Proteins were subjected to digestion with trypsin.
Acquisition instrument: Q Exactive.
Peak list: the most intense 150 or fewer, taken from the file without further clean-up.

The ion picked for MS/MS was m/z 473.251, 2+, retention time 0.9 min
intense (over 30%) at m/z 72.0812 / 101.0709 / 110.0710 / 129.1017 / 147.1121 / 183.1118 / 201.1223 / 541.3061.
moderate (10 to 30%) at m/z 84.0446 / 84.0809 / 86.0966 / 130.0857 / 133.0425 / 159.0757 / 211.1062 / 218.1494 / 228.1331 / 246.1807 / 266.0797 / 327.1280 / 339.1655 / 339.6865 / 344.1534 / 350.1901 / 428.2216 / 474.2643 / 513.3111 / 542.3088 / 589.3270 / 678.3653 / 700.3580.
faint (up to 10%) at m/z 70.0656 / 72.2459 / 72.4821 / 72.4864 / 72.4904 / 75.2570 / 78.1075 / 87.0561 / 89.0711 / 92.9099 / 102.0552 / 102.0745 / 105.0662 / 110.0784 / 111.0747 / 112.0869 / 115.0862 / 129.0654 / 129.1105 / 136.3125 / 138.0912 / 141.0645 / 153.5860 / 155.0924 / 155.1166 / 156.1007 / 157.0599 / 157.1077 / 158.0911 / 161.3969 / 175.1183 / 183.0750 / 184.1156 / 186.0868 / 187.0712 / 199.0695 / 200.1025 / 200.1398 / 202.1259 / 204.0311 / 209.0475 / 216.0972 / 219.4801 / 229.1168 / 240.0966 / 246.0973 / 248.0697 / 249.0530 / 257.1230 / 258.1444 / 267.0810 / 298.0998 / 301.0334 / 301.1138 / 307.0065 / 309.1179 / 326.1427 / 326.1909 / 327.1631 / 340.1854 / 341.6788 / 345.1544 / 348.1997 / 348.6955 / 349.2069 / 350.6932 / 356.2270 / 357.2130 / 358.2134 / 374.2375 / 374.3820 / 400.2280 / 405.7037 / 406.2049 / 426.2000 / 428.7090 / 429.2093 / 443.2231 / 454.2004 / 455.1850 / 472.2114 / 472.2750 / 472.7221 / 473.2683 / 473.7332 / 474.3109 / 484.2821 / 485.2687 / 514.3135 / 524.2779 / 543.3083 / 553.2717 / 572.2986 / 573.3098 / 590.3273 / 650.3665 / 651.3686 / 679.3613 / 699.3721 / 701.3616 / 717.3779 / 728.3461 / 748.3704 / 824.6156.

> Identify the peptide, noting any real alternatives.
1) EVQSQQVK (confidence 95%)

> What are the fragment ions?
72.0812 immonium V; 84.0446 immonium E-H2O; 84.0809 immonium K-NH3; 101.0709 immonium Q; 102.0552 a1; 102.0745 immonium Q 13C; 129.1017 y1-H2O; 130.0857 y1-NH3; 147.1121 y1; 201.1223 a2; 202.1259 a2 13C; 211.1062 b2-H2O; 229.1168 b2; 246.1807 y2; 326.1427 int QSQ-H2O; 339.1655 b3-H2O; 344.1534 int QSQ; 345.1544 int QSQ 13C; 350.1901 y6-H2O^2; 350.6932 y6-H2O^2 13C; 356.2270 y3-H2O; 357.2130 y3-NH3; 358.2134 y3-NH3 13C; 374.2375 y3; 426.2000 b4-H2O; 443.2231 int VQSQ; 472.2114 int QSQQ; 484.2821 y4-H2O; 485.2687 y4-NH3; 572.2986 y5-NH3; 589.3270 y5; 590.3273 y5 13C; 699.3721 y6-H2O; 700.3580 y6-NH3; 701.3616 y6-NH3 13C; 717.3779 y6

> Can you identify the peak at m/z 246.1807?
The annotation at m/z 246.1807 is y2, which stands for the last 2 residues (VK), charge 1+.